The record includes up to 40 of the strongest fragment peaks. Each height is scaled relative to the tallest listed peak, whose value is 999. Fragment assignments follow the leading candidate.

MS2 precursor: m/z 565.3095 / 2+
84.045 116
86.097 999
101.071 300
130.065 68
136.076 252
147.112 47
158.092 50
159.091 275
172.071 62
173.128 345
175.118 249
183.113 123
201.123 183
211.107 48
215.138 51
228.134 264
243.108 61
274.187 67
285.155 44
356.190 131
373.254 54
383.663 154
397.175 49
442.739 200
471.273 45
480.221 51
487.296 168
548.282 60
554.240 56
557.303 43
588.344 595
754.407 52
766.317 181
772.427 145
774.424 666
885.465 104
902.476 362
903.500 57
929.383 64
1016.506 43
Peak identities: immonium Q-NH3 = 84.045; immonium L/I = 86.097; immonium Q = 101.071; y1-NH3 = 158.092; immonium W = 159.091; y1 = 175.118; b2-NH3 = 211.107; b2 = 228.134; internal NQ = 243.108; y2 = 274.187; b3 = 356.190; y3 = 373.254; y7-H2O²⁺ = 442.739; y4 = 487.296; y5 = 588.344; y6 = 774.424; y7-NH3 = 885.465; y7 = 902.476
Top hit: LNQWTNVVR (0.99)
Formula: C50H80N16O14
Backbone bonds with an ion: 7 of 8
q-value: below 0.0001

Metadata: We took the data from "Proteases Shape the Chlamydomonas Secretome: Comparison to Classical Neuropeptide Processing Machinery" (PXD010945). The sample derives from Chlamydomonas reinhardtii. Conditions of this sample: material: soluble secretome of mating gametes; extract: SDS-PAGE gel slice, tryptic digest. Peptides were generated by digestion with trypsin. The peptides were measured on Orbitrap Fusion.